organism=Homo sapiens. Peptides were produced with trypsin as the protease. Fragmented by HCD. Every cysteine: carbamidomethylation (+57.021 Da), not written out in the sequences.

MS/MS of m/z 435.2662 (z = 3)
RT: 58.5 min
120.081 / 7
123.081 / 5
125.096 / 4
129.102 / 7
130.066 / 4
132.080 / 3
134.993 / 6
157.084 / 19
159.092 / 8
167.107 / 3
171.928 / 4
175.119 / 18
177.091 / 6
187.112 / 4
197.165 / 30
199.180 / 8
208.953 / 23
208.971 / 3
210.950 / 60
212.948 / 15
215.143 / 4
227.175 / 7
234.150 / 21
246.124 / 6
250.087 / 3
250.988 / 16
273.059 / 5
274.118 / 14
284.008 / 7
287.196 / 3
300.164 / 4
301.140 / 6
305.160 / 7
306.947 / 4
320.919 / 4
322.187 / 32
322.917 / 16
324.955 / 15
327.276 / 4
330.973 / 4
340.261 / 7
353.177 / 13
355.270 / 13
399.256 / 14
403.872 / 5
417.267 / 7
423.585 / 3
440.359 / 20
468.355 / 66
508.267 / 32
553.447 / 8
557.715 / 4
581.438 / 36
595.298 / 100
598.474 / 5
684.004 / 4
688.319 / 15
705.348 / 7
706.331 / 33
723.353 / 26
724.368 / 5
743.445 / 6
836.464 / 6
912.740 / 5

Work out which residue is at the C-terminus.
R, arginine.

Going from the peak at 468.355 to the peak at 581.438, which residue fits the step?
The residue matching the gap of 113.083 is leucine or isoleucine (L/I), residue mass 113.084.

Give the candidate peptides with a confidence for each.
KILLLQSWFR
Estimated probability: 0.99

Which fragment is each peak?
120.081 → F immonium
159.092 → W immonium
175.119 → y1
199.180 → IL-CO internal
227.175 → IL internal
246.124 → y3-NH3^2+
274.118 → SW internal
305.160 → y2-NH3
322.187 → y2
327.276 → a3
340.261 → ILL internal
353.177 → y5-H2O^2+
355.270 → b3
440.359 → a4
468.355 → b4
508.267 → y3
553.447 → a5
581.438 → b5
595.298 → y4
705.348 → y5-H2O
706.331 → y5-NH3
723.353 → y5

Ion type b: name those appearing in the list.
b3, b4 and b5.

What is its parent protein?
Unconventional myosin-IXb (MYO9B, Q13459), residues 959 to 968.